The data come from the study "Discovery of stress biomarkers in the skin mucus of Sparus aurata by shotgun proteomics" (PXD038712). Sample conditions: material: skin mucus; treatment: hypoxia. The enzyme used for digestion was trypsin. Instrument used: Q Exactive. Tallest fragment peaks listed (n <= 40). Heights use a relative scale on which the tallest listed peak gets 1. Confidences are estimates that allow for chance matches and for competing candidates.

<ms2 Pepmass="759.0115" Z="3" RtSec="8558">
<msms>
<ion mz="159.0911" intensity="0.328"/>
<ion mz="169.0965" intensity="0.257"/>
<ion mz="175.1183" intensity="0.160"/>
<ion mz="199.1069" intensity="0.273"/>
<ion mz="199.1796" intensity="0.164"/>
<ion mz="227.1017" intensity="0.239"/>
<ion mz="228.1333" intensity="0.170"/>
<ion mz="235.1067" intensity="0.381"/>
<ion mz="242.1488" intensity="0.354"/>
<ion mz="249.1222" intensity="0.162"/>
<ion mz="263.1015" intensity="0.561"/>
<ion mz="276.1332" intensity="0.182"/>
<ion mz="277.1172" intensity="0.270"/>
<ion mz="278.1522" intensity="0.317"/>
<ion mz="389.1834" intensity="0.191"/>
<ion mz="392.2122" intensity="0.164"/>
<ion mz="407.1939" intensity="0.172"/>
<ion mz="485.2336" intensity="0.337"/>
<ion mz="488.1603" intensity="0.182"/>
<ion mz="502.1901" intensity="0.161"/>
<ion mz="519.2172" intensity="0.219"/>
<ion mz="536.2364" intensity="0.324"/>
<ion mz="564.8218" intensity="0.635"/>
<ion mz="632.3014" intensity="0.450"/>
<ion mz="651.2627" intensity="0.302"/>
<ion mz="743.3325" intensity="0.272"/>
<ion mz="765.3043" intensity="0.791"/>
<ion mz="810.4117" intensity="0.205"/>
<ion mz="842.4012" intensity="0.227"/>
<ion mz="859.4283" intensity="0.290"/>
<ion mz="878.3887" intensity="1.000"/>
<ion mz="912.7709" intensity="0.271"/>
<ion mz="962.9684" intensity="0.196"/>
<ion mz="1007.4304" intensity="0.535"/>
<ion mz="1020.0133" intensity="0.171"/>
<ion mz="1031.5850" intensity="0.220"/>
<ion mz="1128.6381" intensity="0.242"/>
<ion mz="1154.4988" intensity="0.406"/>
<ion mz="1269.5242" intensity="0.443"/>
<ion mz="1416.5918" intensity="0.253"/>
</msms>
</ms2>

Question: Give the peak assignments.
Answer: {"y2 +MK": 278.15, "y3 +E": 407.19, "y4 +E": 536.24, "y5 +D": 651.26, "y6 +N": 765.30, "y7 +L": 878.39, "y8 +E": 1007.43, "y9 +F": 1154.50, "y10 +D": 1269.52, "y11 +F": 1416.59, "b2 +IQ": 242.15, "b4 +EN": 485.23, "b5 +F": 632.30, "b7 +QV": 859.43, "y3-18": 389.18, "b6-17": 743.33, "b7-17": 842.40, "QV internal": 228.13, "FD-28 internal": 235.11, "FE-28 internal": 249.12, "FD internal": 263.10, "FQ internal": 276.13, "FE internal": 277.12, "NDEE internal": 488.16, "QENF internal": 519.22}

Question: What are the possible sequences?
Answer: IQENFQVFDFELNDEEMK
Reliability: 99%

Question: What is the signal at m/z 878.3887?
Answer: m/z 878.3887 represents y7, namely the last 7 residues (LNDEEMK), charge 1+.

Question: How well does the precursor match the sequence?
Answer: Calculation gives m/z 759.0123, hence an error of -1.1 ppm.